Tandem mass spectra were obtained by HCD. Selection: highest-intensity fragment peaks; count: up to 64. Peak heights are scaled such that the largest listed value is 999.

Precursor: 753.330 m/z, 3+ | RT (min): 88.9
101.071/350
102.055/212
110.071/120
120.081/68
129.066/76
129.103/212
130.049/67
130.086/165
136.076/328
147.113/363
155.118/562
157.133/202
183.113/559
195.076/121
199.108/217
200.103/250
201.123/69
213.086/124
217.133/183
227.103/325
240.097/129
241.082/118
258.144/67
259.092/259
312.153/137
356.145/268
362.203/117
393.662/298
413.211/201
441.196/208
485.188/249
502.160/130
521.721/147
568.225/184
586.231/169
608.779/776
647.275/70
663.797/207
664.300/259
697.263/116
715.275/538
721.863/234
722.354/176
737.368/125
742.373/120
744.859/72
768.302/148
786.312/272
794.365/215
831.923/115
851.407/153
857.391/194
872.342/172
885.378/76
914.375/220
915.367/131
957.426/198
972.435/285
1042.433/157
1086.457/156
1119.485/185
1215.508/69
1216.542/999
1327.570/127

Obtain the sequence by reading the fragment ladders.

Precursor m/z 753.330, charge 3+, neutral mass 2256.968 Da.

From a start of water plus a proton (19.018), the y ions read from the C-terminal end:
y1 147.113: +128.095 = K
y3 413.211: +266.098 = a gap that fits E + H (order open)
y 742.373: +329.162 = unidentified residues
y 857.391: +115.018 = D
y 972.435: +115.044 = D
y 1119.485: +147.050 = F
y 1216.542: +97.057 = P
Final y -> MH+: 1041.43 = unidentified residues

b series, reading in from the N-terminus, initial value a proton (1.007):
b2 227.103: +226.096 = a gap that fits E + P (order open)
b3 356.145: +129.042 = E
b4 485.188: +129.043 = E
b5 586.231: +101.043 = T
b6 715.275: +129.044 = E
b7 786.312: +71.037 = A
b8 914.375: +128.063 = Q
b9 1042.433: +128.058 = Q

These steps get as far as [226.096 Da]EETEAQQPFDD[329.162 Da][266.098 Da]K, leaving the gaps open.

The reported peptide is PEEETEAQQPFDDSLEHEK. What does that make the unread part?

- PE: calculated 226.095, observed 226.096
- SLE: calculated 329.159, observed 329.162
- HE: calculated 266.102, observed 266.098
Calculated mass 2256.966 Da; observed 2256.968 Da.

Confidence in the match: very high
Peak assignments:
  101.071 Imm-Q
  102.055 Imm-E
  110.071 Imm-H
  120.081 Imm-F
  129.103 y(1)-H2O
  130.086 y(1)-NH3
  147.113 y(1)
  183.113 SL-H2O internal
  199.108 a(2)
  200.103 AQ internal
  201.123 SL internal
  227.103 b(2)
  241.082 EE-H2O internal
  258.144 y(2)-H2O
  259.092 EE internal
  356.145 b(3)
  413.211 y(3)
  485.188 b(4)
  568.225 b(5)-H2O
  586.231 b(5)
  608.779 y(10)++
  663.797 y(11)-H2O++
  664.300 y(11)-NH3++
  697.263 b(6)-H2O
  715.275 b(6)
  742.373 y(6)
  768.302 b(7)-H2O
  786.312 b(7)
  857.391 y(7)
  914.375 b(8)
  972.435 y(8)
  1042.433 b(9)
  1119.485 y(9)
  1216.542 y(10)
  1327.570 y(11)-NH3